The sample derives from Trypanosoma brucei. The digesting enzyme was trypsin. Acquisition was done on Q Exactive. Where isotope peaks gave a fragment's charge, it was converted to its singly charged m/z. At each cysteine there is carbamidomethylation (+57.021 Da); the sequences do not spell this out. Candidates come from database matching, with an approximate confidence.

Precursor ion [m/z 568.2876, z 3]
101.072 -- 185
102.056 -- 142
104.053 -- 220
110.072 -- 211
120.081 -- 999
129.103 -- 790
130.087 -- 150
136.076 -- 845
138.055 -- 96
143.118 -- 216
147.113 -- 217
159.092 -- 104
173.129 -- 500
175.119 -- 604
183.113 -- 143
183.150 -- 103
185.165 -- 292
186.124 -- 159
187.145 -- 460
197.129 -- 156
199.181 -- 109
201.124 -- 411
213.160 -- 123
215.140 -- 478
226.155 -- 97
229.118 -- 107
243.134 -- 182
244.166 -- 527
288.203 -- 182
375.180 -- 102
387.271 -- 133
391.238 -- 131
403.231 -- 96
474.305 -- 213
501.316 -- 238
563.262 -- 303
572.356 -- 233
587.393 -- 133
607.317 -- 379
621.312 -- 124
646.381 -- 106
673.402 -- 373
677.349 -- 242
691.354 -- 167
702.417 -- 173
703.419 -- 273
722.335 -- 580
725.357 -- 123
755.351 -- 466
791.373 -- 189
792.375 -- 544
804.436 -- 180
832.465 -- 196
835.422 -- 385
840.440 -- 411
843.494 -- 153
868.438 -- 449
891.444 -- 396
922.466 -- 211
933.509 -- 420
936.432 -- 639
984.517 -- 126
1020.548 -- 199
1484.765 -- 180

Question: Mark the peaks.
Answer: 102.056 -> imm(E), 104.053 -> imm(M), 120.081 -> imm(F), 129.103 -> y1-18, 130.087 -> y1-17, 147.113 -> y1, 226.155 -> y2-18, 244.166 -> y2, 375.180 -> b3, 391.238 -> y3, 607.317 -> y5, 691.354 -> b7-64, 722.335 -> y6, 755.351 -> b7, 804.436 -> b8-64, 835.422 -> y7, 840.440 -> a8, 868.438 -> b8, 1484.765 -> y13

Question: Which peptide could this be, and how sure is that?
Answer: AM(ox)RPPEGLLDSEFPK
How sure: near certain, 99%
Alternative assignments: n/a

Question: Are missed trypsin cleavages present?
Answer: No missed sites.